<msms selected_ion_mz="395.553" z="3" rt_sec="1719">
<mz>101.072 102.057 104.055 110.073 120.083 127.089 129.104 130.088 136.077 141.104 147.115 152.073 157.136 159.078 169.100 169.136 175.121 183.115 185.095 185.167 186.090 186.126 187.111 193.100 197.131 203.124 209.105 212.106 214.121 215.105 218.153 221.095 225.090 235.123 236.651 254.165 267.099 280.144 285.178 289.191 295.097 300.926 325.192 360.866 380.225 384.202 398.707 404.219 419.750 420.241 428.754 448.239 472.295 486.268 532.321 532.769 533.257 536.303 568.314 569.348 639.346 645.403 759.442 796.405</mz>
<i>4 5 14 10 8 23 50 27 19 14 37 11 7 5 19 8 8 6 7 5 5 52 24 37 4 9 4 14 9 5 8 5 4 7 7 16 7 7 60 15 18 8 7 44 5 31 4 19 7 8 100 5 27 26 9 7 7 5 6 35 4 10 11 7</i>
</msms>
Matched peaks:
147.12	y1+
218.15	y2+
289.19	y3+
404.22	y4+
532.32	y5+
645.40	y6+
759.44	y7+
380.23	y7++
428.75	y8++
486.27	y9++
214.12	b2+
129.10	y1-H2O+
130.09	y1-NH3+
419.75	y8-H2O++
420.24	y8-NH3++
186.13	a2+
325.19	PNL internal
568.31	PNLKD internal
Sequence: NVDPNLKDAAK - 99%
Calculated monoisotopic mass: 1183.6197 Da; Cleavages seen: 9 of 10; Source protein: ABC transporter permease (CKN69_10935, A0A2R8A0P7); Protein positions: 103-113; Species: Carnobacterium divergens; Observed mass: 1183.637 Da

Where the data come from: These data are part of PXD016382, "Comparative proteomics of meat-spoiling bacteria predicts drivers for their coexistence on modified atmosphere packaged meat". Recorded for this sample: material: bacterial cells; medium: meat simulation medium; time: exponential growth phase. Enzyme used for proteolysis: trypsin. Data were collected with HCD fragmentation on Q Exactive HF-X.